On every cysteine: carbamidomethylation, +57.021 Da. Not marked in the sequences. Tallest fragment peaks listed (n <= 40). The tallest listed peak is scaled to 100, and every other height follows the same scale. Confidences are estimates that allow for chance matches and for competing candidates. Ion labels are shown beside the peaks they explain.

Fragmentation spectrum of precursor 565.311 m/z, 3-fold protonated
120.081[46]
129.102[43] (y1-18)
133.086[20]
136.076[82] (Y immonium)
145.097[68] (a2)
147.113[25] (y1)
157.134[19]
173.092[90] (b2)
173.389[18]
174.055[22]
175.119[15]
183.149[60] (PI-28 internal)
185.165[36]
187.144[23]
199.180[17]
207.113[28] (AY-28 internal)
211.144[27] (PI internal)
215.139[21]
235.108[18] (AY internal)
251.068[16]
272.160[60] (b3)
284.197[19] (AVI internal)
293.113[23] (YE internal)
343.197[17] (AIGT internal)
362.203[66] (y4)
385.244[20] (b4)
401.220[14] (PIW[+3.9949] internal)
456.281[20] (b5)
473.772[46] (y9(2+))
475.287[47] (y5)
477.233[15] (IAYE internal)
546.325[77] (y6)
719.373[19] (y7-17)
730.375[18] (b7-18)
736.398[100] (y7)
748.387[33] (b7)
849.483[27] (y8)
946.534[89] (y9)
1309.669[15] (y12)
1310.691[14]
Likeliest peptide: TAVIAYEPIW[+3.9949]AIGTGK, probability 0.90
PTMs: oxidation to kynurenine on W10
Elemental formula: C79H124N18O23
Calculated monoisotopic mass: 1692.9087 Da
Bond coverage: 11 of 15
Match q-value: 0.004
Measured neutral mass: 1692.911 Da

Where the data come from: Sample details: organism: human gut microbiota; material: fecal microbes (stool). Digestion enzyme: trypsin. Instrument and fragmentation method: Orbitrap Fusion, HCD.